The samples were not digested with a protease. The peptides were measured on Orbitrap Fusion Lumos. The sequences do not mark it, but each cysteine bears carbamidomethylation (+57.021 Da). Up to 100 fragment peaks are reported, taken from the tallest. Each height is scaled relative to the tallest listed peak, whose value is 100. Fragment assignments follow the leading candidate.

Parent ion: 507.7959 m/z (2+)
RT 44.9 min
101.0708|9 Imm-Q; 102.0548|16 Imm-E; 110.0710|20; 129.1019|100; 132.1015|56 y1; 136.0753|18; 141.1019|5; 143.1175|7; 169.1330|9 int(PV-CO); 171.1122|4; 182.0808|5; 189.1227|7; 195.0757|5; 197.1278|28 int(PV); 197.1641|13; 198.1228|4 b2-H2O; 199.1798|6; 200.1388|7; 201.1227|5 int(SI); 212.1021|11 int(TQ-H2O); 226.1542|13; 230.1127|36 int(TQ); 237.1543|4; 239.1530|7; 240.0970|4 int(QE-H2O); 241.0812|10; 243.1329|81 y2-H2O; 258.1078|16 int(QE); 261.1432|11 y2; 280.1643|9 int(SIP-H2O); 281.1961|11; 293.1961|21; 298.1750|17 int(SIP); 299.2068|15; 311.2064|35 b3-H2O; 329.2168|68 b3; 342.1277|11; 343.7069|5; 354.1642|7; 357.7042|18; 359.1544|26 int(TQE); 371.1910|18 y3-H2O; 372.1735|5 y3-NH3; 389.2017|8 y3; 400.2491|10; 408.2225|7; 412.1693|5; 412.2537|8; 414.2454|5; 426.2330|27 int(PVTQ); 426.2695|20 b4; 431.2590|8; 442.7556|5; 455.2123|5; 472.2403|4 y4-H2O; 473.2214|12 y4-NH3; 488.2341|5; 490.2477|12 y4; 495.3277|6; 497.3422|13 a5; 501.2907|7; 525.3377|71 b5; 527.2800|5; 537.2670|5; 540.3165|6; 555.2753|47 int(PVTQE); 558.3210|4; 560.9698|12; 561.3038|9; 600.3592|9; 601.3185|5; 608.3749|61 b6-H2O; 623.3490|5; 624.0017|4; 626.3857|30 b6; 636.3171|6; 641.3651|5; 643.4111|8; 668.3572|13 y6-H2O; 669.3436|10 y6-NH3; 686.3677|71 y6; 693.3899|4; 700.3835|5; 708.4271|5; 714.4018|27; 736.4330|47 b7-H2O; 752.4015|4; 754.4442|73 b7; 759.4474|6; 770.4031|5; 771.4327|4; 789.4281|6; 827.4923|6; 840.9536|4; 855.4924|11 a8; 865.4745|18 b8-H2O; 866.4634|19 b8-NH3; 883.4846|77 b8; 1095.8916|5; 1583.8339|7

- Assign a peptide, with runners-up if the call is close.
  KSIPVTQEL
Match probability: 99%

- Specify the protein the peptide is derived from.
  Inositol 1,4,5-trisphosphate-gated calcium channel ITPR1 (ITPR1, Q14643, Homo sapiens), residues 643 to 651.

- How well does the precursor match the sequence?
  The theoretical value, m/z 507.7951, yields a relative error of +1.5 ppm.

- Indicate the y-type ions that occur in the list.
  y1, y2, y3, y4 and y6.

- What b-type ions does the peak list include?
  b3, b4, b5, b6, b7 and b8.